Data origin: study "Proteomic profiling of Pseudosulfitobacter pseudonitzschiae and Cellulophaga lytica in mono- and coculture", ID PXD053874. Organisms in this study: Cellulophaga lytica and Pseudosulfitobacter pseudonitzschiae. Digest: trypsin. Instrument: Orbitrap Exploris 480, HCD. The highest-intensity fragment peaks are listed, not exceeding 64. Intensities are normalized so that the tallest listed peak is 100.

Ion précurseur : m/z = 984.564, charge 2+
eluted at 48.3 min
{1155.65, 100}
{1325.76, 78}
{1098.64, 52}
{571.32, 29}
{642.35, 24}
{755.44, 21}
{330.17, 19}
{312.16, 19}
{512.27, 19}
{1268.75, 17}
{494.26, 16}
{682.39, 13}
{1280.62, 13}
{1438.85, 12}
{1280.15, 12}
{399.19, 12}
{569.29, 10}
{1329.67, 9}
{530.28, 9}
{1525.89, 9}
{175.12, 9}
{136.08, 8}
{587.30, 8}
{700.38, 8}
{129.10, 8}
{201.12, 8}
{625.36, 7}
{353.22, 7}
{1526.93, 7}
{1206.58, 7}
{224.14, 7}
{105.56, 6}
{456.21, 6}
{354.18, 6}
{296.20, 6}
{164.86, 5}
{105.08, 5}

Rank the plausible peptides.
LSELSIGIGPFVIAPAVER
Est. probability: 99%

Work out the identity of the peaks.
175.12: y1, 201.12: b2, 312.16: b3-18, 330.17: b3, 353.22: int IAPA, 512.27: b5-18, 530.28: b5, 571.32: y5, 625.36: b6-18, 642.35: y6, 682.39: b7-18, 700.38: b7, 755.44: y7, 1098.64: y10, 1155.65: y11, 1268.75: y12, 1325.76: y13, 1438.85: y14, 1525.89: y15

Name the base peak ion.
The ion at m/z 1155.65 is y11, corresponding to the last 11 residues (GPFVIAPAVER), charge 1+.